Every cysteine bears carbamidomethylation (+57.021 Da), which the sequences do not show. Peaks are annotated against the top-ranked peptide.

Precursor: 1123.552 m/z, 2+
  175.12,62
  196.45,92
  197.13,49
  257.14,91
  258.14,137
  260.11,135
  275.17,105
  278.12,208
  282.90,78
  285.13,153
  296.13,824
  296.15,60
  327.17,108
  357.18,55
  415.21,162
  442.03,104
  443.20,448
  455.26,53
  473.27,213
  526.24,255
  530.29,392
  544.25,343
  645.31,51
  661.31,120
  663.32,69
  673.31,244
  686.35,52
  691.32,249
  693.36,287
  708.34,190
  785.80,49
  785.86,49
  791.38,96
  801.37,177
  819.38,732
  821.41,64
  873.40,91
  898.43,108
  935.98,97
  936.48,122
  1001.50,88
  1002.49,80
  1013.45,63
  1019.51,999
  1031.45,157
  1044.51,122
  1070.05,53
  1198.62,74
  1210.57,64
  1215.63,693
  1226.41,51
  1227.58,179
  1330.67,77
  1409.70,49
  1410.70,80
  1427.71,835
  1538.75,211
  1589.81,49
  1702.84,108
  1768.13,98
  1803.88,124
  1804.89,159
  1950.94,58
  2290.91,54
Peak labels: 275.17 y2 +QK, 473.27 y4 +PT, 530.29 y5 +G, 693.36 y6 +Y, 821.41 y7 +Q, 1019.51 y9 +PT, 1215.63 y11 +PV, 1330.67 y12 +D, 1427.71 y13 +P, 1702.84 y15 +FQ, 1803.88 y16 +T, 1950.94 y17 +F, 1044.51 y18^2 +H, 296.13 b3 +ASH, 443.20 b4 +F, 544.25 b5 +T, 691.32 b6 +F, 819.38 b7 +Q, 1031.45 b9 +PD, 1227.58 b11 +PV, 258.14 y2-17, 455.26 y4-18, 1001.50 y9-18, 1002.49 y9-17, 1198.62 y11-17, 1409.70 y13-18, 1538.75 y14-17, 278.12 b3-18, 526.24 b5-18, 673.31 b6-18, 801.37 b7-18, 1013.45 b9-18, 415.21 a4, 663.32 a6, 791.38 a7, 197.13 internal-PV, 257.14 internal-HF-28, 285.13 internal-HF, 327.17 internal-PTQ, 686.35 internal-PVPTQY, 1410.70 y13-18 isotope, 1804.89 y16 isotope
Sequences that fit: {"ASHFTFQPDPVPTQYGPTQK": 0.99}
PTMs: none; Cleavages seen: 14 of 19; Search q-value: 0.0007; Measured neutral mass: 2245.089 Da

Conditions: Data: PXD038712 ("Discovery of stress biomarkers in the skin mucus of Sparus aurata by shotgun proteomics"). Sample organism: Sparus aurata. Recorded for this sample: material: skin mucus; treatment: hypoxia. Proteolysis was carried out with trypsin. Instrument = Q Exactive.